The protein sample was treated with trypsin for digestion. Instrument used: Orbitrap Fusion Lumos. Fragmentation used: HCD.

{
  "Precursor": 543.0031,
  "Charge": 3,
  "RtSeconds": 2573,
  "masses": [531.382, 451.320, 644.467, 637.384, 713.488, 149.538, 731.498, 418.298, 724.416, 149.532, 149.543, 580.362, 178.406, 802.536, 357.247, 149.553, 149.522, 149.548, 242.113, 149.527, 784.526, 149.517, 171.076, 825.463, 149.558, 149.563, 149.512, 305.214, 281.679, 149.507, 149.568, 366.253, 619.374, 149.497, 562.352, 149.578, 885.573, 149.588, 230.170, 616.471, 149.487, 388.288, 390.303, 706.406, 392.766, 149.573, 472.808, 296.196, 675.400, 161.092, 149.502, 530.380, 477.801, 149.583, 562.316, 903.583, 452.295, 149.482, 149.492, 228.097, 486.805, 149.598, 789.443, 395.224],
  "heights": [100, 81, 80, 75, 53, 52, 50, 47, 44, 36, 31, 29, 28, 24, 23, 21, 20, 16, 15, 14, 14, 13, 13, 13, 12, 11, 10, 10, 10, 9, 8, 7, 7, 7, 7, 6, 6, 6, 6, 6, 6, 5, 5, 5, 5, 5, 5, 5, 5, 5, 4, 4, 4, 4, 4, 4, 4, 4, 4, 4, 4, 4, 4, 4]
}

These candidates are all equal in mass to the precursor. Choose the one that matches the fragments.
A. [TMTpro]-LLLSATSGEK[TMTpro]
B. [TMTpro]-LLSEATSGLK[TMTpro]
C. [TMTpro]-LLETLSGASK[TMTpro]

Which one? A, [TMTpro]-LLLSATSGEK[TMTpro]. Series b and y, matched ions: 11 for A, 3 for B and 3 for C.

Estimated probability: 0.99
Ion assignments: 451.320 is y1 | 580.362 is y2 | 637.384 is y3 | 724.416 is y4 | 825.463 is y5 | 418.298 is b1 | 531.382 is b2 | 644.467 is b3 | 731.498 is b4 | 802.536 is b5 | 903.583 is b6 | 562.352 is y2-H2O | 281.679 is y2-H2O++ | 619.374 is y3-H2O | 706.406 is y4-H2O | 713.488 is b4-H2O | 784.526 is b5-H2O | 885.573 is b6-H2O | 390.303 is a1 | 616.471 is a3 | 305.214 is intact tag